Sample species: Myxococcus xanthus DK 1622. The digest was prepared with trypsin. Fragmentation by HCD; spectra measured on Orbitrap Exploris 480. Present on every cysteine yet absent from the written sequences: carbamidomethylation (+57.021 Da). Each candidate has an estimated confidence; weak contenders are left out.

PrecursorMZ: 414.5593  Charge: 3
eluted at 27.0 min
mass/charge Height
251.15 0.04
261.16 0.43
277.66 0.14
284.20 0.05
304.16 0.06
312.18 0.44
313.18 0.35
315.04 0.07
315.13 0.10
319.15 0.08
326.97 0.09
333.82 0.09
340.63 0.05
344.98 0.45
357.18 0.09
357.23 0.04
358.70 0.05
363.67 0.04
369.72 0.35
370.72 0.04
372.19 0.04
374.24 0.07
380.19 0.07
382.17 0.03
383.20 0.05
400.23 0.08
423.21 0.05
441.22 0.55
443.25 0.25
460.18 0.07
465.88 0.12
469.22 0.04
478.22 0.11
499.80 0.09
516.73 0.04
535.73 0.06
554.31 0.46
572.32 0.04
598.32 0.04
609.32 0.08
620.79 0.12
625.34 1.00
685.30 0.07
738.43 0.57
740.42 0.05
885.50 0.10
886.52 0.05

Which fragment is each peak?
mz,ion
312.18,y2
441.22,y3
554.31,y4
277.66,y4^2
625.34,y5
313.18,y5^2
738.43,y6
369.72,y6^2
885.50,y7
443.25,y7^2
499.80,y8^2
357.18,b3
423.21,y3-18
261.16,int LF
374.24,int LFL
380.19,int LEH

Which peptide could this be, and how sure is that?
{"DQLFLALEHR": 0.99}

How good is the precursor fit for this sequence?
The error is -0.3 ppm relative to the theoretical m/z of 414.5594.